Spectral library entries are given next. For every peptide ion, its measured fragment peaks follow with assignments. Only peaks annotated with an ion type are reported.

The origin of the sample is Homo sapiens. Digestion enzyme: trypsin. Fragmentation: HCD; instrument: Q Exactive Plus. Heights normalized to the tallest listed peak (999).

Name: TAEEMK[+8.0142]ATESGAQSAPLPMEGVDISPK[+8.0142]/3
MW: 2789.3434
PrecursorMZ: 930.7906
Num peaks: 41
198.0873 147 internal QS-H2O
199.0711 75 internal ES-H2O
201.1063 62 internal PM-CO
211.1442 118 internal PL
216.0977 72 internal QS
217.0822 100 internal ES
229.0997 52 internal PM
252.1794 119 y2
302.1352 112 b3
339.2119 123 y3
358.1415 67 internal PME
431.1747 101 b4
452.2959 83 y4
540.7790 357 y10++
562.2170 62 b5
563.2510 77 b11-H2O++
567.3271 81 y5
572.2684 57 b11++
607.7783 51 b12++
629.2607 136 internal PMEGVD
645.8519 61 y12++
698.3240 71 b6
706.3159 150 b14-H2O++
715.3190 79 b14++
723.4174 97 y7
742.3409 72 b15-NH3++
769.3659 84 b7
852.4534 122 y8
870.4147 64 b8
981.4598 49 b9-H2O
983.4927 76 y9
999.4559 95 b9
1080.5508 773 y10
1143.5179 64 b11
1193.6379 71 y11
1196.5356 53 b12-H2O
1214.5502 180 b12
1290.6862 999 y12
1361.7161 59 y13
1448.7549 72 y14
1482.6740 48 b15-H2O
Confidence: 99%